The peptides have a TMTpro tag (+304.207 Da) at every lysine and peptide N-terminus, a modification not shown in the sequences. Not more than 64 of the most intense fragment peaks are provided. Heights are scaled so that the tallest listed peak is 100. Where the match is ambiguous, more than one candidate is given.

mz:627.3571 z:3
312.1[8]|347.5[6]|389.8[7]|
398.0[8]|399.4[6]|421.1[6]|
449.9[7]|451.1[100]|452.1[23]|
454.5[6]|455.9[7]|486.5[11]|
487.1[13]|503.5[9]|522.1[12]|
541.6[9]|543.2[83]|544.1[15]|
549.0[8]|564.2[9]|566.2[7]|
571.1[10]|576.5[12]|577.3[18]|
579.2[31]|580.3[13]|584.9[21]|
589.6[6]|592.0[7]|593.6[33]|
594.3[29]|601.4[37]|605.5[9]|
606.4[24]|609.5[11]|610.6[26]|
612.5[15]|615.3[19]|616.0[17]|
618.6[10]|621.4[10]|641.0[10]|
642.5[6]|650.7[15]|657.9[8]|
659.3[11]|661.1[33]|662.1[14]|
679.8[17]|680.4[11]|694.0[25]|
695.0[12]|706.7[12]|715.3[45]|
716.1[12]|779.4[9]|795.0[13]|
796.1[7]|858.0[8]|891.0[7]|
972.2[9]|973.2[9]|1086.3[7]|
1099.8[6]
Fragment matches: 347.5 y(3)^2 | 398.0 y(4)^2 | 451.1 y(1) | 452.1 y(1) isotope | 454.5 y(5)^2 | 487.1 b(7)^2 | 543.2 b(8)^2 | 579.2 y(2) | 580.3 y(2) isotope | 593.6 b(9)^2 | 610.6 y(8)^2 | 621.4 prec-H2O^3 | 657.9 y(9)-H2O^2 | 661.1 b(4) | 662.1 b(4) isotope | 715.3 b(11)^2 | 972.2 b(7)
Proposed peptide: GADIPVDITDQK (confidence 0.95)
Molecular formula: C70[13C]14H140N16[15N]4O27
Calculated mass: 1879.0548 Da
Precursor mass error: -2.8 ppm
Cleavages seen: 6 of 11
Neutral mass: 1879.049 Da

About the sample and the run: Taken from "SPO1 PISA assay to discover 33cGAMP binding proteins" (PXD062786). Taxonomy: Bacillus phage SPO1. Sample conditions: material: phage-infected cell lysate; extract: soluble protein after heat treatment (PISA); multiplexed conditions: buffer control, 3′3′-cGAMP 200 µM, 3′3′-cGG 200 µM; heat gradient 48–58 °C. The sample was digested using trypsin. Fragmentation was carried out by CID, with Orbitrap Eclipse as the instrument. Fragments were measured at unit resolution, so match them within 0.5 m/z.